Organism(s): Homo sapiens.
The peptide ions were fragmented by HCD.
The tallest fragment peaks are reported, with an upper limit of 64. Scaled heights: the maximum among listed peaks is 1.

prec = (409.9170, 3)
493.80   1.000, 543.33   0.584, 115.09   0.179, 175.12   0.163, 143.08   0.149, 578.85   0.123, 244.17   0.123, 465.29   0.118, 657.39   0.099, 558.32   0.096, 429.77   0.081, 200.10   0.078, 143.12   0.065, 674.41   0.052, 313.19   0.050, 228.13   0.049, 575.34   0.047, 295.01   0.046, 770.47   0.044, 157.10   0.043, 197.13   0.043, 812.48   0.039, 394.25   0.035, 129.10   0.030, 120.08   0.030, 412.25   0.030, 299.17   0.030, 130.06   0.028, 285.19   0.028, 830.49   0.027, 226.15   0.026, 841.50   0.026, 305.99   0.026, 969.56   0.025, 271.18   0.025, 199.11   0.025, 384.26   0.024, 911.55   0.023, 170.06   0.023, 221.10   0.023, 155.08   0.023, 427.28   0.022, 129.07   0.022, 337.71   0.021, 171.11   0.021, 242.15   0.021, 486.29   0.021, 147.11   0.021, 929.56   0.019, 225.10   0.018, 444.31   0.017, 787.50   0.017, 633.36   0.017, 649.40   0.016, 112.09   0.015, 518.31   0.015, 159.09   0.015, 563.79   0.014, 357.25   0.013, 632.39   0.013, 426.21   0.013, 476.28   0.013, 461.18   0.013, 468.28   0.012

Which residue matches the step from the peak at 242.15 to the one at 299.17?
Measured gap 57.02 versus residue mass 57.02: a match to glycine (G).

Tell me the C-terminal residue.
Arginine (R)

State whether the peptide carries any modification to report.
The answer is no.

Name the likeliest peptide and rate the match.
AAVGAALVMLRR (99%)

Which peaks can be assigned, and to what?
175.12: y1 +R
444.31: y3 +LR
575.34: y4 +M
674.41: y5 +V
337.71: y5^2
787.50: y6 +L
394.25: y6^2
429.77: y7^2 +A
465.29: y8^2 +A
493.80: y9^2 +G
543.33: y10^2 +V
578.85: y11^2 +A
143.08: b2 +AA
242.15: b3 +V
299.17: b4 +G
427.28: y3-NH3
558.32: y4-NH3
657.39: y5-NH3
770.47: y6-NH3
841.50: y7-NH3
969.56: y9-NH3
518.31: b11-H2O^2
115.09: a2
271.18: a4
129.07: GA internal
129.10: VG-CO internal
143.12: AV-CO internal
157.10: VG internal
171.11: AV internal
200.10: GAA internal
228.13: AVG internal
313.19: GAAL internal
112.09: imm R-NH3

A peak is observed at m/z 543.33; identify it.
The ion y10^2 accounts for m/z 543.33: the last 10 residues (VGAALVMLRR), charge 2+.